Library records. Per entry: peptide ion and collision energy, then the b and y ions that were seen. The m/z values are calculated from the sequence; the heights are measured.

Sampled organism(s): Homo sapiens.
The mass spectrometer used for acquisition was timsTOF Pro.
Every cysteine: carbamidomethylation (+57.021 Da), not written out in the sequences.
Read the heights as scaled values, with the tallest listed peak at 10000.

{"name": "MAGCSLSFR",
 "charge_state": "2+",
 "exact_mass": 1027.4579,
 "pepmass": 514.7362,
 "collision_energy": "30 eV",
 "moz": [260.106, 322.187, 409.219, 522.303, 609.336, 769.366, 826.388, 897.425],
 "ab": [1677, 1818, 1583, 1113, 3496, 3904, 10000, 3479],
 "ann": ["b3+", "y2+", "y3+", "y4+", "y5+", "y6+", "y7+", "y8+"]}

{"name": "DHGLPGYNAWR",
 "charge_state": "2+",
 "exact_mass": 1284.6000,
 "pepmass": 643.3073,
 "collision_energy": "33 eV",
 "moz": [253.093, 310.115, 361.198, 423.199, 432.235, 520.251, 546.278, 577.273, 709.342, 740.336, 766.363, 854.379, 863.416, 925.416, 976.500, 1033.521],
 "ab": [5972, 6689, 1975, 864, 1145, 1313, 999, 573, 1235, 763, 573, 1156, 10000, 404, 2627, 3569],
 "ann": ["b2+", "b3+", "y2+", "b4+", "y3+", "b5+", "y4+", "b6+", "y5+", "b7+", "y6+", "b8+", "y7+", "b9+", "y8+", "y9+"]}

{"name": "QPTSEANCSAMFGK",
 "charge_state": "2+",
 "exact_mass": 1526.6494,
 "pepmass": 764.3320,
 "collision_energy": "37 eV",
 "moz": [351.203, 482.243, 553.280, 800.343, 1114.466, 1201.498, 1302.545],
 "ab": [6138, 6040, 9507, 10000, 6040, 8418, 3564],
 "ann": ["y3+", "y4+", "y5+", "y7+", "y10+", "y11+", "y12+"]}

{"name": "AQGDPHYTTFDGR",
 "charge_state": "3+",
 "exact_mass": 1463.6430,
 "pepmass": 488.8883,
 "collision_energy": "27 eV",
 "moz": [232.140, 347.167, 494.236, 498.730, 547.257, 595.283, 606.263, 617.262, 633.281, 696.331, 697.310, 859.394, 870.374, 996.453, 1093.506],
 "ab": [6040, 5884, 3855, 7656, 4792, 7397, 4375, 938, 5728, 10000, 3542, 9429, 2135, 6875, 2188],
 "ann": ["y2+", "y3+", "y4+", "y8++", "y9++", "y5+", "b6+", "b11++", "y11++", "y6+", "y12++", "y7+", "b8+", "y8+", "y9+"]}

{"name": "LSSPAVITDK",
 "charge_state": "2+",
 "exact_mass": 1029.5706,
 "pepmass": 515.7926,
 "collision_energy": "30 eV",
 "moz": [262.140, 363.187, 476.271, 575.340, 646.377, 743.430, 830.462, 917.494],
 "ab": [5322, 4854, 7075, 10000, 4619, 8013, 8071, 8599],
 "ann": ["y2+", "y3+", "y4+", "y5+", "y6+", "y7+", "y8+", "y9+"]}

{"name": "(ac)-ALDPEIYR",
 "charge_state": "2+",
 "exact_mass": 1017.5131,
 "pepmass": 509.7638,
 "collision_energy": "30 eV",
 "moz": [338.182, 439.219, 451.266, 580.309, 681.345],
 "ab": [10000, 4409, 6450, 9033, 8496],
 "ann": ["y2+", "b4+", "y3+", "y4+", "b6+"]}

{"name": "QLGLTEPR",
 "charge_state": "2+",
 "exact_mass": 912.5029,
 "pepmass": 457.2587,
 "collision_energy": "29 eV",
 "moz": [272.172, 401.214, 502.262, 615.346, 672.367, 785.452],
 "ab": [7671, 10000, 6230, 6646, 4041, 2671],
 "ann": ["y2+", "y3+", "y4+", "y5+", "y6+", "y7+"]}

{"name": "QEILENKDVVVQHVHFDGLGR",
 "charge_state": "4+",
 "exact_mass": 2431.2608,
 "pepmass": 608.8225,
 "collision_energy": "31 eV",
 "moz": [258.108, 371.193, 401.204, 402.246, 450.738, 484.277, 485.746, 517.273, 519.267, 583.297, 613.319, 632.831, 634.348, 664.341, 682.365, 731.899, 766.907, 789.413, 801.400, 816.441, 853.460, 900.469, 970.484, 975.003, 1037.528, 1069.552, 1152.608, 1165.586, 1264.655, 1363.723],
 "ab": [6050, 5122, 6489, 5513, 7222, 6001, 4341, 5415, 2830, 439, 7368, 10000, 5220, 7466, 6343, 5854, 1317, 7173, 6636, 2146, 6440, 7222, 4146, 4731, 2781, 3464, 3950, 3171, 4536, 4487],
 "ann": ["b2+", "b3+", "y7++", "y4+", "y8++", "b4+", "b8++", "y5+", "y9++", "y10++", "b5+", "y11++", "b11++", "y6+", "y12++", "y13++", "b13++", "y14++", "y7+", "b14++", "y15++", "y8+", "b8+", "y17++", "y9+", "b9+", "y20++", "y10+", "y11+", "y12+"]}

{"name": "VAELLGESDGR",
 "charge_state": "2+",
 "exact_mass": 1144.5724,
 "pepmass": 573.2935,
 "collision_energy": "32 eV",
 "moz": [232.140, 300.155, 434.199, 526.324, 563.242, 620.263, 733.348, 846.432, 975.474, 1046.511],
 "ab": [9551, 3074, 2290, 5142, 5645, 10000, 9443, 4917, 2905, 3855],
 "ann": ["y2+", "b3+", "y4+", "b5+", "y5+", "y6+", "y7+", "y8+", "y9+", "y10+"]}

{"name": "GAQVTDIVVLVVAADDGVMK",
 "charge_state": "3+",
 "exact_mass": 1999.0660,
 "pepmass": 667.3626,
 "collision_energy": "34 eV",
 "moz": [434.243, 572.267, 685.352, 806.371, 883.488, 905.440],
 "ab": [4175, 7998, 10000, 5391, 5566, 4695],
 "ann": ["y4+", "b6+", "b7+", "y8+", "b9+", "y9+"]}